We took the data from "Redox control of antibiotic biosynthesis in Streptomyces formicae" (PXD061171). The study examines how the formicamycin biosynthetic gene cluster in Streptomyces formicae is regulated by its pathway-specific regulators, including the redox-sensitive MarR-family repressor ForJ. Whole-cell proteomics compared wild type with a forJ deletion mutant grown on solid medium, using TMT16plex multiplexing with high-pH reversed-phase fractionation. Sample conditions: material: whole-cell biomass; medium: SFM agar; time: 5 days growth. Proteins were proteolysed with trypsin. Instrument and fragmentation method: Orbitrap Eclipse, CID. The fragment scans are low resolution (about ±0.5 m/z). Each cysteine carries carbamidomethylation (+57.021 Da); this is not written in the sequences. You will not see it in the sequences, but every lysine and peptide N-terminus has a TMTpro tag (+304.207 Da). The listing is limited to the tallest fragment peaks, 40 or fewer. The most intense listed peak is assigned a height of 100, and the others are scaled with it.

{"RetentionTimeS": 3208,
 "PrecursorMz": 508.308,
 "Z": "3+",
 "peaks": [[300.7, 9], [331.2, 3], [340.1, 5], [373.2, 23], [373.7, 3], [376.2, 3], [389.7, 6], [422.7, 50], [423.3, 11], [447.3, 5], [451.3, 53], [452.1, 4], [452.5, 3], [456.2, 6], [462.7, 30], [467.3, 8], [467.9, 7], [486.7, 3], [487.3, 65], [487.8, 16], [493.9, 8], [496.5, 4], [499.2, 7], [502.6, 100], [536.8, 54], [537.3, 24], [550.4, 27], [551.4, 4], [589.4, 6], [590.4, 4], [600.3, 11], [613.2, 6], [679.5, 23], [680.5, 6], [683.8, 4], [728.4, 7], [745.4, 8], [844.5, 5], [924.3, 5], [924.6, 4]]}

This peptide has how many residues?
The peptide has 9 residues.

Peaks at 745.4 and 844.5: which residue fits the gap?
Gap 99.1: valine (V), residue mass 99.1.

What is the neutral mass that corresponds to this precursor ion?
The calculation (m/z − 1.00728) × 3 returns 1521.902 Da.

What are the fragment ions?
* 373.2 = b5^2
* 376.2 = b1
* 389.7 = y4^2
* 422.7 = b6^2
* 451.3 = y1
* 452.1 = y1+i
* 487.3 = b7^2
* 502.6 = p-H2O^3
* 536.8 = b8^2
* 550.4 = y2
* 551.4 = y2+i
* 679.5 = y3
* 680.5 = y3+i
* 745.4 = b5
* 844.5 = b6

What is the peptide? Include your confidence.
APSNAVEVK 99%